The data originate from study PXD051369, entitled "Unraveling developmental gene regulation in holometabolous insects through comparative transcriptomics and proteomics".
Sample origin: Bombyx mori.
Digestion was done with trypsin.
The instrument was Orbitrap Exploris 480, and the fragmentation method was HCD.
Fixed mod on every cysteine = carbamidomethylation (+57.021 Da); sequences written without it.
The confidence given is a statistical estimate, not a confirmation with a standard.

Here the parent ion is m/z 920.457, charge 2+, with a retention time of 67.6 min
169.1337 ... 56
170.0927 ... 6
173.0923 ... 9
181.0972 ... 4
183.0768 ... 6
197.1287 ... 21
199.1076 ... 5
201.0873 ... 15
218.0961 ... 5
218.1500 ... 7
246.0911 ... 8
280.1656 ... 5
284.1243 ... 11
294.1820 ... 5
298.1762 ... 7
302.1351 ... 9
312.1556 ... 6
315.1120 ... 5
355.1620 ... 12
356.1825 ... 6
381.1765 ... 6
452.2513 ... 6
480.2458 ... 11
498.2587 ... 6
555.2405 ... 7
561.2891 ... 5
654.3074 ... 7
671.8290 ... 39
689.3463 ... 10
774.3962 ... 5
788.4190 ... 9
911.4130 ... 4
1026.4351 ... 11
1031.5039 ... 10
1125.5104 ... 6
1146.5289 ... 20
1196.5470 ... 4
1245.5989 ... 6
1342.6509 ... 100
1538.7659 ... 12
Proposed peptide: EATPVPVDNEVQEDVAK
Chance of being right: 99%
PTMs: none; Formula: C78H126N20O31; Calculated mass: 1838.8898 Da; Matched intensity: 84%; Backbone bonds with an ion: 10 of 16; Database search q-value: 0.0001; Species: Bombyx mori; Order taken from the database: E1-A2, P4-V5, N9-E10, E13-V15, A16-K17
Fragment assignments:
169.1337 ... 56 <internal-PV-CO>
170.0927 ... 6 <n/a>
173.0923 ... 9 <a2>
181.0972 ... 4 <internal-TP-H2O>
183.0768 ... 6 <b2-H2O>
197.1287 ... 21 <internal-PV>
199.1076 ... 5 <internal-TP>
201.0873 ... 15 <b2>
218.0961 ... 5 <n/a>
218.1500 ... 7 <y2>
246.0911 ... 8 <n/a>
280.1656 ... 5 <internal-TPV-H2O>
284.1243 ... 11 <b3-H2O>
294.1820 ... 5 <internal-PVP>
298.1762 ... 7 <internal-TPV>
302.1351 ... 9 <b3>
312.1556 ... 6 <internal-PVD>
315.1120 ... 5 <n/a>
355.1620 ... 12 <n/a>
356.1825 ... 6 <n/a>
381.1765 ... 6 <b4-H2O>
452.2513 ... 6 <n/a>
480.2458 ... 11 <b5-H2O>
498.2587 ... 6 <b5>
555.2405 ... 7 <internal-PVDNE>
561.2891 ... 5 <y5>
654.3074 ... 7 <internal-PVDNEV>
671.8290 ... 39 <y12++>
689.3463 ... 10 <y6>
774.3962 ... 5 <n/a>
788.4190 ... 9 <y7>
911.4130 ... 4 <n/a>
1026.4351 ... 11 <n/a>
1031.5039 ... 10 <y9>
1125.5104 ... 6 <n/a>
1146.5289 ... 20 <y10>
1196.5470 ... 4 <n/a>
1245.5989 ... 6 <y11>
1342.6509 ... 100 <y12>
1538.7659 ... 12 <y14>